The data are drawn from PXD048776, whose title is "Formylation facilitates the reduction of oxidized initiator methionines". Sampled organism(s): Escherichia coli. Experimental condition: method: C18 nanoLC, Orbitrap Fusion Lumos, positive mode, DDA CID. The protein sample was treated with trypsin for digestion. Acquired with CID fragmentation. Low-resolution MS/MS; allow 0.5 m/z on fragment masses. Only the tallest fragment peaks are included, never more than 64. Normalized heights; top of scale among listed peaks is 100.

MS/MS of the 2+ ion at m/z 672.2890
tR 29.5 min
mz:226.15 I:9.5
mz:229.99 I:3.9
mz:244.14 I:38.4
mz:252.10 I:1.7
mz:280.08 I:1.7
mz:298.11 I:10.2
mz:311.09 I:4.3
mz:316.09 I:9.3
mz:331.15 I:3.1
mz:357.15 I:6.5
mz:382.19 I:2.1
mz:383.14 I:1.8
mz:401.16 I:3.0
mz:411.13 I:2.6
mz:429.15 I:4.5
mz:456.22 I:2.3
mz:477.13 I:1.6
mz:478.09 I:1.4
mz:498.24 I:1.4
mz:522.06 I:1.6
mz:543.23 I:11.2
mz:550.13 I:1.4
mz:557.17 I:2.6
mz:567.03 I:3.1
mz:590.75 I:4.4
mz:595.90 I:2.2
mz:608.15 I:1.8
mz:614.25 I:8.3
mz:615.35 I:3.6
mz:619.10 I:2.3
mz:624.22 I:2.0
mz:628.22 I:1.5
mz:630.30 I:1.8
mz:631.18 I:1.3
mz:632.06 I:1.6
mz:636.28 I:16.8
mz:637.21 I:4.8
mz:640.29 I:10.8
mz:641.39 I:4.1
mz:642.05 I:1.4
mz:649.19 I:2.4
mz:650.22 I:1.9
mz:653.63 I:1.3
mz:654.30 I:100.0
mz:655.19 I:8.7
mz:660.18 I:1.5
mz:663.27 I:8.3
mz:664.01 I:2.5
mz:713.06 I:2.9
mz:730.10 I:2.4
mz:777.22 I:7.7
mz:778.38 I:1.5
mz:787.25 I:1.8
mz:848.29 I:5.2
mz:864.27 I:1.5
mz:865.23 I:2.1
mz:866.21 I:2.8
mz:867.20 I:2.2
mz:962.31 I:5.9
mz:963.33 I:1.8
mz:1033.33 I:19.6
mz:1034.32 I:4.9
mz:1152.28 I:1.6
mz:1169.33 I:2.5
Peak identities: 331.15: y3, 557.17: y5, 614.25: y6, 777.22: y7, 848.29: y8, 962.31: y9, 1033.33: y10, 590.75: y11++, 311.09: b2, 567.03: b5, 730.10: b6, 1169.33: b11, 550.13: b5-NH3, 713.06: b6-NH3, 866.21: b8-H2O, 663.27: p-H2O++, 615.35: y6 isotope, 778.38: y7 isotope, 963.33: y9 isotope, 1034.32: y10 isotope
Best match: YM[Oxidation]ANAM[Dioxidation]GPEGVR
Certainty: probable
Other candidates: -
Elemental formula: C54H86N16O20S2; Calculated mass: 1342.5646 Da; Precursor mass error: -0.8 ppm; Explained intensity: 25%; Cleavages seen: 9 of 11; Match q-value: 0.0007; Taxon: Escherichia coli; Observed mass: 1342.563 Da; Order not shown by the fragments: P8-E9, G10-V11